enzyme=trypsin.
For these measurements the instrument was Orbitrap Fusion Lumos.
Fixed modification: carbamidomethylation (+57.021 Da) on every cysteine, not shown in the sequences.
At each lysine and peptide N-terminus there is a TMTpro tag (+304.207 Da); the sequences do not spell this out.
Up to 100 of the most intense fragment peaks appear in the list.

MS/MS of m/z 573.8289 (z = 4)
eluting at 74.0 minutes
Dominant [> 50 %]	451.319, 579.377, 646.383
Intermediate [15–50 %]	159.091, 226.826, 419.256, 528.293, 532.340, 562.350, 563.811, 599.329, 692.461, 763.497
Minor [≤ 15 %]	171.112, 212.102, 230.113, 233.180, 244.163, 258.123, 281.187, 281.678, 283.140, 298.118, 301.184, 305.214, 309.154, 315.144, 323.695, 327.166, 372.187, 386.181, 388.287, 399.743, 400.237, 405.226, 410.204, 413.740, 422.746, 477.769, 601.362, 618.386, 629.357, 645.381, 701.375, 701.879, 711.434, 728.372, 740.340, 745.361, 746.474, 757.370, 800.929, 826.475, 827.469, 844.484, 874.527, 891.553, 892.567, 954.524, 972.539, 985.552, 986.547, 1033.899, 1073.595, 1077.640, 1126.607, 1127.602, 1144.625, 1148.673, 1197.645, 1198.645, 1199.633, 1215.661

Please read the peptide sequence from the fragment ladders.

Precursor m/z = 573.8289, charge = 4+, neutral mass = 2291.286 Da.

We read the y series from the C-terminus, starting from water plus a proton (19.018):
y1 451.319: +432.301 = K(+304.21)
y2 579.377: +128.058 = Q
y3 692.461: +113.084 = L/I
y4 763.497: +71.036 = A
y5 891.553: +128.056 = Q
y6 1077.640: +186.087 = W
y7 1148.673: +71.033 = A
Gap from the last y ion to MH+: 1143.62 = a gap (residues unknown)

b fragments, read from the N-terminus, starting with one proton (1.007):
b1 419.256: +418.249 = N with the terminal +304.21
b2 532.340: +113.084 = L/I
b3 646.383: +114.043 = N
b5 844.484: +198.101 = possibly P + T
b6 972.539: +128.055 = Q
b7 1073.595: +101.056 = T
b8 1144.625: +71.030 = A
b9 1215.661: +71.036 = A

Partial sequence: NLN<198.101>QTAAWQALQK. Leu and Ile weigh the same, so both are written L.

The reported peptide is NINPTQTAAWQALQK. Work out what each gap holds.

198.101 = PT (calculated 198.100)
Its calculated mass is 2291.288 Da, and the precursor gives 2291.286.

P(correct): 0.99
Marked peaks:
mz,ion
159.091,imm(W)
212.102,internal NP
230.113,internal TQ
258.123,internal AW
281.678,y2-NH3++
305.214,whole tag
309.154,internal PTQ-H2O
315.144,internal WQ
327.166,internal PTQ
372.187,internal QTAA
386.181,internal AWQ
419.256,b1+
451.319,y1+
532.340,b2+
562.350,y2-NH3+
579.377,y2+
618.386,a3+
629.357,b3-NH3+
646.383,b3+
692.461,y3+
746.474,y4-NH3+
763.497,y4+
826.475,b5-H2O+
844.484,b5+
874.527,y5-NH3+
891.553,y5+
954.524,b6-H2O+
972.539,b6+
1073.595,b7+
1077.640,y6+
1126.607,b8-H2O+
1127.602,b8-NH3+
1144.625,b8+
1148.673,y7+
1197.645,b9-H2O+
1198.645,b9-NH3+
1215.661,b9+